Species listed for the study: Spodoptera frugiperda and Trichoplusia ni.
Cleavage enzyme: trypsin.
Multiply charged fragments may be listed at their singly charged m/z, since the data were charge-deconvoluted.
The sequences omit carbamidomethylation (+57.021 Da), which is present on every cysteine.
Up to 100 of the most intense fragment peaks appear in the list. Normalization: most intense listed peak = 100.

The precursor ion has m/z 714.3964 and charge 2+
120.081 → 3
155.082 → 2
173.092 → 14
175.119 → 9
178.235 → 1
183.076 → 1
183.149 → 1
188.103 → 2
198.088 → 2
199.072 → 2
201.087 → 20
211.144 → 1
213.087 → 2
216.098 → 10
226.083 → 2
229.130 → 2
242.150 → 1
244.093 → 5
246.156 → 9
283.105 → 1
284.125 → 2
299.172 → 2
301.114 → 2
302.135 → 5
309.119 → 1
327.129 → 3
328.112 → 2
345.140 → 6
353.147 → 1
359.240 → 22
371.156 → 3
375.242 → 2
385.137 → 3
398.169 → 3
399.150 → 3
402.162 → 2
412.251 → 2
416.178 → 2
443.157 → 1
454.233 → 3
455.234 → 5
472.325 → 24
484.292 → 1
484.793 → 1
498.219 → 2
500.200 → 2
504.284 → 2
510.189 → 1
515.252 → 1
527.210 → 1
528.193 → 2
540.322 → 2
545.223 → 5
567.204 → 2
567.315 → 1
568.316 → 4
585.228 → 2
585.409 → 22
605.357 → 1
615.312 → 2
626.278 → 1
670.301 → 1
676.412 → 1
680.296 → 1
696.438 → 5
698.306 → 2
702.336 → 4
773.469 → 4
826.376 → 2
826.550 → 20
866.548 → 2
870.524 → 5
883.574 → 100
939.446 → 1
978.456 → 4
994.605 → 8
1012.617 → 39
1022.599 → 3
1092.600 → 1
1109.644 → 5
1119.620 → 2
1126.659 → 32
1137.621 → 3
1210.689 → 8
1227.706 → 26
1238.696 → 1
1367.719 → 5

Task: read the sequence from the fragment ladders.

In neutral form, the 2+ precursor at m/z 714.3964 has a mass of 1426.778 Da.

The y ladder begins at 19.018 (water plus a proton) and is read from the C-terminus:
y1 175.119: +156.101 = R
y2 246.156: +71.037 = A
y3 359.240: +113.084 = L/I
y4 472.325: +113.085 = L/I
y5 585.409: +113.084 = L/I
y7 826.550: +241.141 = perhaps L/I + Q (order unknown)
y8 883.574: +57.024 = G
y9 1012.617: +129.043 = E
y10 1126.659: +114.042 = N
y11 1227.706: +101.047 = T
Intact peptide (MH+) less the final y ion: 200.08 = perhaps A + E (order unknown)

Series: b; read from: N-terminus; start: a proton (1.007):
b2 201.087: +200.080 = perhaps A + E (order unknown)
b3 302.135: +101.048 = T
b4 416.178: +114.043 = N
b5 545.223: +129.045 = E

From these steps alone: [200.080 Da]TNEG[241.141 Da]LLLAR. Leu and Ile weigh the same, so both are written L.

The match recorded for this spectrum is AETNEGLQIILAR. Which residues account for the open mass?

- AE: calculated 200.080, observed 200.080
- LQ: calculated 241.143, observed 241.141
Whole peptide: calculated 1426.778 Da, measured 1426.778.

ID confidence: confident
Annotated peaks: 175.119 -> y1, 246.156 -> y2, 359.240 -> y3, 472.325 -> y4, 585.409 -> y5, 826.550 -> y7, 883.574 -> y8, 1012.617 -> y9, 1126.659 -> y10, 1227.706 -> y11, 201.087 -> b2, 302.135 -> b3, 416.178 -> b4, 545.223 -> b5, 229.130 -> y2-NH3, 696.438 -> y6-NH3, 866.548 -> y8-NH3, 994.605 -> y9-H2O, 1210.689 -> y11-NH3, 605.357 -> y11-H2O²⁺, 183.076 -> b2-H2O, 284.125 -> b3-H2O, 398.169 -> b4-H2O, 399.150 -> b4-NH3, 527.210 -> b5-H2O, 528.193 -> b5-NH3, 698.306 -> b7-NH3, 939.446 -> b9-NH3, 173.092 -> a2, 188.103 -> internal TN-CO, 198.088 -> internal TN-H2O, 216.098 -> internal TN, 226.083 -> internal NE-H2O, 242.150 -> internal LQ, 244.093 -> internal NE, 283.105 -> internal NEG-H2O, 299.172 -> internal GLQ, 301.114 -> internal NEG, 327.129 -> internal ETN-H2O, 345.140 -> internal ETN, 402.162 -> internal TNEG